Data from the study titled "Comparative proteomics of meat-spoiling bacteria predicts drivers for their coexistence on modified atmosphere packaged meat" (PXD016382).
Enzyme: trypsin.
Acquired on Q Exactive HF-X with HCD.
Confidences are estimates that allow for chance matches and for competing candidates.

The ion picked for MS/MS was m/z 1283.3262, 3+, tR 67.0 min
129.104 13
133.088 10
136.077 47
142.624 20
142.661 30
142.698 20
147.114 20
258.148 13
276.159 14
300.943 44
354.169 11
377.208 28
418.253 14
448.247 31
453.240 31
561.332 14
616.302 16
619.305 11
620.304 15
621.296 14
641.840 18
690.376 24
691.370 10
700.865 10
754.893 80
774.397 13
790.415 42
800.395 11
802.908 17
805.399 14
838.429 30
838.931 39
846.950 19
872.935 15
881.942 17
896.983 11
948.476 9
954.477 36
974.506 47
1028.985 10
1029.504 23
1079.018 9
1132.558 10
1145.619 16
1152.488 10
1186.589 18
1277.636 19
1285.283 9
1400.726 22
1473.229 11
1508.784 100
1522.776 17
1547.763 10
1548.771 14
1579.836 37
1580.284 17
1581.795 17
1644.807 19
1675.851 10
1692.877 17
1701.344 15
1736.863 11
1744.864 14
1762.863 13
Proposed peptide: (pyro)-QIEVYTTRPDTLFGASYMVLAPEHQLVDEIATEK, 99%
Precursor mass error: +14.1 ppm; Intensity explained: 72%; Bond coverage: 23 of 33; Observed mass: 3846.957 Da; Residues the ladder does not order: Q1-E3, T6-R8, P9-D10, T11-L12, Y17-M18, P22-E23, Q25-V27
Assigned peaks:
129.104 → y1-18
136.077 → imm Y
147.114 → y1
258.148 → y2-18
276.159 → y2
354.169 → b3
377.208 → y3
448.247 → y4
453.240 → b4
561.332 → y5
616.302 → b5
641.840 → y11^2
690.376 → y6
700.865 → b12^2
754.893 → y13^2
774.397 → b13^2
790.415 → y14^2
800.395 → b7-18
802.908 → b14^2
805.399 → y7
838.429 → b15^2
838.931 → b15^2 isotope
846.950 → y15^2
872.935 → b16-18^2
881.942 → b16^2
954.477 → b17-18^2
974.506 → b8
1028.985 → b18^2
1145.619 → y10
1186.589 → b10
1277.636 → precursor-17^3
1400.726 → b12
1508.784 → y13
1547.763 → b13
1548.771 → b13 isotope
1579.836 → y14
1675.851 → b15
1692.877 → y15
1744.864 → b16-18
1762.863 → b16